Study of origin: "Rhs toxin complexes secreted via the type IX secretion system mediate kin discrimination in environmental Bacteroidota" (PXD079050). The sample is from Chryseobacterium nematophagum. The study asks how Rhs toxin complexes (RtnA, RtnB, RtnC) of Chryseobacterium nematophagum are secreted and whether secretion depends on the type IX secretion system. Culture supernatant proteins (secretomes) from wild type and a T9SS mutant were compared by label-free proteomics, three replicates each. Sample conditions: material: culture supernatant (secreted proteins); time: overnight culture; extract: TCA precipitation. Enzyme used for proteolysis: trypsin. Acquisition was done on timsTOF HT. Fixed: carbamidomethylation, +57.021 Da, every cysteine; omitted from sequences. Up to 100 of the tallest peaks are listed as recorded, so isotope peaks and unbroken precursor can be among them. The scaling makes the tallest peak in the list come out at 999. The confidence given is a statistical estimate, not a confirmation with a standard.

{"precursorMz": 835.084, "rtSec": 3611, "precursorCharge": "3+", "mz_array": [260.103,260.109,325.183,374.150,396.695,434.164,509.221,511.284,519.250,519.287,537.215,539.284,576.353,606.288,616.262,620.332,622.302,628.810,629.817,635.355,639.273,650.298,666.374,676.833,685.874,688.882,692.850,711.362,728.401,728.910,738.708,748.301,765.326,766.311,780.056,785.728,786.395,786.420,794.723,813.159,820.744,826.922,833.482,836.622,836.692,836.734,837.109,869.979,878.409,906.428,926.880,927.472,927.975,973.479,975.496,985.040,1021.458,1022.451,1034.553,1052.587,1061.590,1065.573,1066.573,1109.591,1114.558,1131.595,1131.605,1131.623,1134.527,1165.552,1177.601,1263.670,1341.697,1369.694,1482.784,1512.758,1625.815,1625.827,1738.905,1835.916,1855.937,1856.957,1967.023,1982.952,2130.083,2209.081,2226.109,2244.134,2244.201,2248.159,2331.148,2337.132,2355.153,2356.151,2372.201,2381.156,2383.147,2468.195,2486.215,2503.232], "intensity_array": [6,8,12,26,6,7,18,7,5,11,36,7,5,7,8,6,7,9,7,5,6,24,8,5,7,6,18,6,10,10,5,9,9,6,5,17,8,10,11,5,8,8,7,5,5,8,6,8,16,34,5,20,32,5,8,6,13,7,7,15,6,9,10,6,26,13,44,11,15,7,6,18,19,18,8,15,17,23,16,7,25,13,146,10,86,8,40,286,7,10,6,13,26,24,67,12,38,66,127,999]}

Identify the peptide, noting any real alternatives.
MQNYLDLLQHIIDNGTDKTDR (secure)

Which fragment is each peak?
mz,ion
260.109,b2
374.150,b3
396.695,y7++
509.221,a4
519.287,y4
537.215,b4
622.302,a5
628.810,b10++
650.298,b5
676.833,b11-NH3++
692.850,y12++
748.301,b6-NH3
765.326,b6
878.409,b7
906.428,y8
927.472,y16++
927.975,y16++ isotope
973.479,b8-H2O
975.496,y17-NH3++
1021.458,y9
1177.601,y20-H2O++
1341.697,a11
1369.694,b11
1482.784,b12
1512.758,y13
1625.827,y14
1738.905,y15
1835.916,y16-H2O
1967.023,y17
2130.083,y18
2226.109,y19-H2O
2244.134,y19
2355.153,y20-NH3
2356.151,y20-NH3 isotope
2372.201,y20
2503.232,prec

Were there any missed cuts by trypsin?
Yes, 1: after K18.

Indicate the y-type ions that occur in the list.
y4, y7, y8, y9, y12, y13, y14, y15, y16, y17, y18, y19 and y20.